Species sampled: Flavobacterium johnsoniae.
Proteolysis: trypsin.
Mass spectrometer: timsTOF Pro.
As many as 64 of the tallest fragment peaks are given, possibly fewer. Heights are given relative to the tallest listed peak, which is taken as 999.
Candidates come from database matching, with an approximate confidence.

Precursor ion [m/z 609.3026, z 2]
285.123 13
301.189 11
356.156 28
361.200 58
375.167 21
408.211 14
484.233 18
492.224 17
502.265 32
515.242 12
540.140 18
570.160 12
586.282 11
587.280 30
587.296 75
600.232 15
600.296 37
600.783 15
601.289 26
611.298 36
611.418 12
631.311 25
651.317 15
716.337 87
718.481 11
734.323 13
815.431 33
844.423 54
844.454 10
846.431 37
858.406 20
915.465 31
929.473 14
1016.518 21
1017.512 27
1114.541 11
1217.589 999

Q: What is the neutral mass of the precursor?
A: In daltons, 1216.591, from (m/z − 1.00728) × 2.

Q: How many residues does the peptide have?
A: 10 amino acid residues.

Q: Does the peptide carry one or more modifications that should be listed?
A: No reportable modification.

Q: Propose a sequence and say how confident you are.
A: SNTAKEPEWR
Confidence: very high, 99%

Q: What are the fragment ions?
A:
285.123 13 b3-H2O
301.189 11 internal TAK
356.156 28 b4-H2O
361.200 58 y2
375.167 21 ?
408.211 14 ?
484.233 18 ?
492.224 17 ?
502.265 32 b5
515.242 12 ?
540.140 18 ?
570.160 12 ?
586.282 11 ?
587.280 30 ?
587.296 75 y4
600.232 15 ?
600.296 37 precursor-H2O 2+
600.783 15 precursor-NH3 2+
601.289 26 ?
611.298 36 ?
611.418 12 ?
631.311 25 b6
651.317 15 ?
716.337 87 y5
718.481 11 ?
734.323 13 ?
815.431 33 ?
844.423 54 y6
844.454 10 ?
846.431 37 ?
858.406 20 ?
915.465 31 y7
929.473 14 ?
1016.518 21 y8
1017.512 27 y8 M+1
1114.541 11 ?
1217.589 999 precursor